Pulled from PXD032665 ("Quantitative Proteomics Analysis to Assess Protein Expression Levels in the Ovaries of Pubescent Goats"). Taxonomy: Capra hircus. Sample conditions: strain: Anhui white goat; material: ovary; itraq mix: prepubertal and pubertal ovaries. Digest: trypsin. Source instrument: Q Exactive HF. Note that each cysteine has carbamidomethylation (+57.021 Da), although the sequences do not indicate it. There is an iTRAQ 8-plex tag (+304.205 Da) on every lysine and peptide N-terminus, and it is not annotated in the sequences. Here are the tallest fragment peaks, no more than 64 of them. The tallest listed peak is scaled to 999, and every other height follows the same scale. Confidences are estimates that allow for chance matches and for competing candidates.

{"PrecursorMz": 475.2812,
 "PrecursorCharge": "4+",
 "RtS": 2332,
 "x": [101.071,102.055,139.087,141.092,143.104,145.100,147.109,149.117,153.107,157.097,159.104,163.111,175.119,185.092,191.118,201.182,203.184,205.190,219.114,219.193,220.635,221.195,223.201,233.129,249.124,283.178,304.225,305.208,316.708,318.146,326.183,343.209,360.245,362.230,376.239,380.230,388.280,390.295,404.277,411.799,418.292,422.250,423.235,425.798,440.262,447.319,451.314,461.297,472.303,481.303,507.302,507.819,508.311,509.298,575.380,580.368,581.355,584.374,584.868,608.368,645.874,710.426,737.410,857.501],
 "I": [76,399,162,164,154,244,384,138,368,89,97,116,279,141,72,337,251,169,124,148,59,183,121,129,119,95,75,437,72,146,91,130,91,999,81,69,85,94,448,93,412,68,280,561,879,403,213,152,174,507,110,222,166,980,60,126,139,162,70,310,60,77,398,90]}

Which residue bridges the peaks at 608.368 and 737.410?
The two peaks differ by 129.042; this matches glutamate (E), residue mass 129.043.

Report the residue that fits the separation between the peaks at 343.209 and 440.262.
Spacing 97.053 -> proline (P), residue mass 97.053.

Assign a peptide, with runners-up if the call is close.
1. GFVEFAAKPPAR - 0.99

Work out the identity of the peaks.
* 175.119 = y_1+
* 343.209 = y_3+
* 440.262 = y_4+
* 220.635 = y_4++
* 472.303 = y_6++
* 507.819 = y_7++
* 581.355 = y_8++
* 645.874 = y_9++
* 362.230 = b_1+
* 509.298 = b_2+
* 608.368 = b_3+
* 737.410 = b_4+
* 326.183 = y_3-NH3+
* 422.250 = y_4-H2O+
* 423.235 = y_4-NH3+
* 481.303 = a_2+
* 580.368 = a_3+
* 575.380 = internal-AAK
* 102.055 = immonium E

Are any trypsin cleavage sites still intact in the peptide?
Zero missed sites.